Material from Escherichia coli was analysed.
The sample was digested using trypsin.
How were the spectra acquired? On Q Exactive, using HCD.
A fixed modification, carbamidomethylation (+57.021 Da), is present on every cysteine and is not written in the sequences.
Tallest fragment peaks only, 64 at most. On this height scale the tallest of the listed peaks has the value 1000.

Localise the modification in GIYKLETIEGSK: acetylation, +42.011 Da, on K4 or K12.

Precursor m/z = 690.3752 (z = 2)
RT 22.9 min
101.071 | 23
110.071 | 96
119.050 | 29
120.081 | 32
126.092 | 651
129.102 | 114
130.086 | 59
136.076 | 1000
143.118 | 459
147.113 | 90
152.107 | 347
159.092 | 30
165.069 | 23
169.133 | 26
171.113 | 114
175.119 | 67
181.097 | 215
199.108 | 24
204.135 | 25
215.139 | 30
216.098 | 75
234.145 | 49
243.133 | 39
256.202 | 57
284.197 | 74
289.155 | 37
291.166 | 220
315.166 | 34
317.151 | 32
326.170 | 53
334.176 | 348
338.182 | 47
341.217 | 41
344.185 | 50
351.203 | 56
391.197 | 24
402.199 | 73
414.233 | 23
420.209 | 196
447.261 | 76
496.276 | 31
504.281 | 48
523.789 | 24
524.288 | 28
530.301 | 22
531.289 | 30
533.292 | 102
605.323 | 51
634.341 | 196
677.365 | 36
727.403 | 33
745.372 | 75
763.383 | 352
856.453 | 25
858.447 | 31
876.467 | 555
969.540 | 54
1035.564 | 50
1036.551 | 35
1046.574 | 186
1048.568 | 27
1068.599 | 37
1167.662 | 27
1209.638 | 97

Modified at K4: GIYK[Acetyl]LETIEGSK. Judged by y3 at 291.166, y7 at 763.383 and y8 at 876.467, the fit is to K4 and not to K12.

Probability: 0.90
Fragment ions: y1 = 147.113, y2 = 234.145, y3 = 291.166, y4 = 420.209, y5 = 533.292, y6 = 634.341, y7 = 763.383, y8 = 876.467, y9 = 1046.574, y9^2 = 523.789, y10 = 1209.638, y10^2 = 605.323, b2 = 171.113, b3 = 334.176, b4 = 504.281, y1-H2O = 129.102, y1-NH3 = 130.086, y4-H2O = 402.199, y7-H2O = 745.372, a2 = 143.118, internal TI = 215.139, internal LE = 243.133, internal K[Acetyl]L-CO = 256.202, internal K[Acetyl]L = 284.197, internal LET-H2O = 326.170, internal LET = 344.185, internal IYK[Acetyl] = 447.261, immonium K(ac)-NH3 = 126.092, immonium Y = 136.076, y9^2 isotope = 524.288